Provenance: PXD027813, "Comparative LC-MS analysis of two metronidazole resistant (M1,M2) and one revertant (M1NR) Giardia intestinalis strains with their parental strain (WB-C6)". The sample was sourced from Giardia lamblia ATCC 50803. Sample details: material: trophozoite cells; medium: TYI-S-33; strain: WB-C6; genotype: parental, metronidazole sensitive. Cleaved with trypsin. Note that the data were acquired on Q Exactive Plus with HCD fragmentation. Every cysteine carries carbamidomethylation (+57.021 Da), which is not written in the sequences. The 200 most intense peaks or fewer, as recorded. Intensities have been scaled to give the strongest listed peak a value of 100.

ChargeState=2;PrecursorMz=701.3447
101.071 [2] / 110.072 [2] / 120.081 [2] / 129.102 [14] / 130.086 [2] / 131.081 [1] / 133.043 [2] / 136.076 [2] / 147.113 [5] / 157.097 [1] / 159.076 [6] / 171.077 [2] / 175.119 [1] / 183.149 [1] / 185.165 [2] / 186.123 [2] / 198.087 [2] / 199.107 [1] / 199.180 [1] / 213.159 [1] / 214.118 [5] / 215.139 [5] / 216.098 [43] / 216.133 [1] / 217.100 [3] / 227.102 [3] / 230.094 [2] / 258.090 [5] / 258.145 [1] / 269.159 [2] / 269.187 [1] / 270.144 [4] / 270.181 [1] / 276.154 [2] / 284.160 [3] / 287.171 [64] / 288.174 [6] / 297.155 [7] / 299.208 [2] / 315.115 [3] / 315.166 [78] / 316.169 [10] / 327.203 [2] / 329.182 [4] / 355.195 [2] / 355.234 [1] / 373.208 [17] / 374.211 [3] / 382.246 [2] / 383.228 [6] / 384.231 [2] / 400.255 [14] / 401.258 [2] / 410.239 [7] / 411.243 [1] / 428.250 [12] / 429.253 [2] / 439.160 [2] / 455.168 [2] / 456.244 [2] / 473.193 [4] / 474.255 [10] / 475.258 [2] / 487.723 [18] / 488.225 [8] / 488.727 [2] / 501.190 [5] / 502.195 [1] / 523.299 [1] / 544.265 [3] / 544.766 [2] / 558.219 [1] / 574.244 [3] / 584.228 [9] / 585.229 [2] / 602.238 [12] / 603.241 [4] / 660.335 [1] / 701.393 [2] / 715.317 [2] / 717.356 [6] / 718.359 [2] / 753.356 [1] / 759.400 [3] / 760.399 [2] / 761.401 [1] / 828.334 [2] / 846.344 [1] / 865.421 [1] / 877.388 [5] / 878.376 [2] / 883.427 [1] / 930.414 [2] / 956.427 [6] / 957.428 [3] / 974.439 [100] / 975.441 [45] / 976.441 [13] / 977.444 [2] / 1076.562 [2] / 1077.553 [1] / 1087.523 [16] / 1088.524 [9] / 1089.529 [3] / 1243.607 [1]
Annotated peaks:
147.113: y1+ +K
276.154: y2+ +E
373.208: y3+ +P
474.255: y4+ +T
660.335: y5+ +W
717.356: y6+ +G
877.388: y7+ +C
974.439: y8+ +P
487.723: y8++
1087.523: y9+ +I
544.265: y9++
1243.607: y11+ +GV
159.076: b2+ +TG
216.098: b3+ +G
315.166: b4+ +V
428.250: b5+ +I
129.102: y1-H2O+
130.086: y1-NH3+
258.145: y2-H2O+
355.195: y3-H2O+
456.244: y4-H2O+
956.427: y8-H2O+
198.087: b3-H2O+
297.155: b4-H2O+
410.239: b5-H2O+
131.081: a2+
287.171: a4+
400.255: a5+
157.097: internal GV
185.165: internal VI-CO
199.107: internal TP
213.159: internal VI
214.118: internal GGV
227.102: internal PE
230.094: internal PC-CO
258.090: internal PC
270.181: internal GVI
315.115: internal PCG
327.203: internal GGVI
501.190: internal PCGW
602.238: internal PCGWT
133.043: imm C(cam)
217.100: b3+ 13C
288.174: a4+ 13C
316.169: b4+ 13C
374.211: y3+ 13C
401.258: a5+ 13C
411.243: b5-H2O+ 13C
429.253: b5+ 13C
475.258: y4+ 13C
488.225: y8++ 13C
488.727: y8++ 13C2
502.195: internal PCGW 13C
544.766: y9++ 13C
603.241: internal PCGWT 13C
718.359: y6+ 13C
957.428: y8-H2O+ 13C
975.441: y8+ 13C
976.441: y8+ 13C2
977.444: y8+ 13C3
1088.524: y9+ 13C
1089.529: y9+ 13C2
Ranked matches:
  TGGVIPCGWTPEK, probability 99%
Modifications: only the fixed ones; Theoretical neutral mass: 1400.6758 Da; Error: -0.7 ppm; Share of listed intensity explained: 86%; Cleavages seen: 11 of 12; Precursor neutral mass: 1400.675 Da; Order not shown by the fragments: T1-G2